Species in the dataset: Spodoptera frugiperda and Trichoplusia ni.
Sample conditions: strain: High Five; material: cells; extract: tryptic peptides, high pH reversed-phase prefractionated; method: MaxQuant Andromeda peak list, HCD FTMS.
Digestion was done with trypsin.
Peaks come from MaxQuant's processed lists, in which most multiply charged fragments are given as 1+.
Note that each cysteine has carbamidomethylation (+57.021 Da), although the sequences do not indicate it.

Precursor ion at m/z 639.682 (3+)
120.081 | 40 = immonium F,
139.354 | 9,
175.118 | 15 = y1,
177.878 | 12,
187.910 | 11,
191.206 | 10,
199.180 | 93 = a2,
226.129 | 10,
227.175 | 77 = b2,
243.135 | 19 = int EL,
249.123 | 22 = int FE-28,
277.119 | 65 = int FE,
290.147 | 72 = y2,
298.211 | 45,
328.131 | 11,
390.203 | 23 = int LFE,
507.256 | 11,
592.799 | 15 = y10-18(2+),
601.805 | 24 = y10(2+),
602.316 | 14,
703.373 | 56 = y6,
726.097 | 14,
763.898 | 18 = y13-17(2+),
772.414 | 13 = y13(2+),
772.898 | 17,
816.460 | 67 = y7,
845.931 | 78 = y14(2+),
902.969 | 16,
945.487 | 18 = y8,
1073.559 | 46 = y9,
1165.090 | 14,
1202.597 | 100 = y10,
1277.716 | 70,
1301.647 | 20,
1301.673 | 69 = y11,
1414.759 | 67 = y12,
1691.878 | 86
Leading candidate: ILFELVEQELGIKN[Deamidated]DR
Est. probability: 0.98
Other possibilities: -
Modifications: deamidation on N14 | Monoisotopic mass: 1916.0255 Da | Matched intensity: 73% | Bonds covered: 11 of 15 | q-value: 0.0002 | Protein: L-dopachrome isomerase (LOC113494362, A0A7E5VJU8) | Protein positions: 79-94 | Protein's organism: Trichoplusia ni | Stretches of unproven order: G11-N14